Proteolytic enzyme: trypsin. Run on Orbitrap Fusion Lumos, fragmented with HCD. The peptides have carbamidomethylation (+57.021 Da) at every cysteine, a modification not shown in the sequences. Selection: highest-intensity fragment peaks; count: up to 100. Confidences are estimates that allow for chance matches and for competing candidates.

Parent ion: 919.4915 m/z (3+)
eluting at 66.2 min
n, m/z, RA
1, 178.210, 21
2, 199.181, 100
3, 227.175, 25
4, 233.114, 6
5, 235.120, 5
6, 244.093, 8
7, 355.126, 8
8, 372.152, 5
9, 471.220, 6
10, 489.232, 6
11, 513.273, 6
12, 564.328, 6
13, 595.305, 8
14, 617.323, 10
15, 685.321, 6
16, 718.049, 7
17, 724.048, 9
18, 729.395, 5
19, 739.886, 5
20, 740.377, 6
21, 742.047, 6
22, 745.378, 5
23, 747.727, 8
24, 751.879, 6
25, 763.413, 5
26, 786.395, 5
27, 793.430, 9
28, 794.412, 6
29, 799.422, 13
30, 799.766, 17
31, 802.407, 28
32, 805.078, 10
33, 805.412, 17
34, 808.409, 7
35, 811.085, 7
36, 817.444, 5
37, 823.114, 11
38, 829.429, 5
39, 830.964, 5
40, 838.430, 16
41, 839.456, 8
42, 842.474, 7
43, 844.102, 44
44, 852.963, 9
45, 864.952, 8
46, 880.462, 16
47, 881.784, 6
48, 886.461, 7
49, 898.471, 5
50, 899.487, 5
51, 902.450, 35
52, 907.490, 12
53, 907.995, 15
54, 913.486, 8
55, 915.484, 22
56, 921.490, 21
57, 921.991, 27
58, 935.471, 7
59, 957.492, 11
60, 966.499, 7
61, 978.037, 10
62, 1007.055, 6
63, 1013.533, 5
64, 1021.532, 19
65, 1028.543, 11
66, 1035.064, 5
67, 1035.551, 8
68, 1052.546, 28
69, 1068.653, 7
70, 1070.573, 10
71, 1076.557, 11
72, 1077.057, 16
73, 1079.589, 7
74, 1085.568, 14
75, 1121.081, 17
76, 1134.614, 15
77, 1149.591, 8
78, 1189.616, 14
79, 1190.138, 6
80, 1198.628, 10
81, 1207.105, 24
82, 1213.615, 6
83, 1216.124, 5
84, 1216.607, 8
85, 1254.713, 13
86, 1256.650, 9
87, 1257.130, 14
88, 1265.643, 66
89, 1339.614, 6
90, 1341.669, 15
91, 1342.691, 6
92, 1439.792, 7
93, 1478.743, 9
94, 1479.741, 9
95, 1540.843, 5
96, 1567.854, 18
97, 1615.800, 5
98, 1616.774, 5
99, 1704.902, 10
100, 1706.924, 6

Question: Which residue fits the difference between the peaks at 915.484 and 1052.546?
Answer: The residue mass of histidine (H) is 137.059, which matches the gap of 137.062.

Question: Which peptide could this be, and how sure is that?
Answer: IIPFNRLTIGEGQQHHLGGAKQAGDV, 99%

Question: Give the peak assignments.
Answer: 199.181 a(2); 227.175 b(2); 233.114 y(2); 244.093 internal GEG; 372.152 internal GEGQ; 471.220 y(5)-H2O; 489.232 y(5); 595.305 y(12) 2+; 617.323 y(6); 745.378 y(8); 751.879 y(15) 2+; 802.407 y(9); 844.102 y(24) 3+; 852.963 b(15) 2+; 898.471 y(10)-NH3; 913.486 prec-H2O 3+; 915.484 y(10); 921.490 b(16) 2+; 921.991 b(16) 2+ isotope; 978.037 b(17) 2+; 1035.064 b(19) 2+; 1052.546 y(11); 1068.653 b(9); 1070.573 b(20) 2+; 1134.614 b(21) 2+; 1189.616 y(12); 1190.138 b(22)-NH3 2+; 1198.628 b(22) 2+; 1254.713 b(11); 1256.650 y(24)-H2O 2+; 1257.130 y(24)-NH3 2+; 1265.643 y(24) 2+; 1439.792 b(13); 1567.854 b(14); 1704.902 b(15)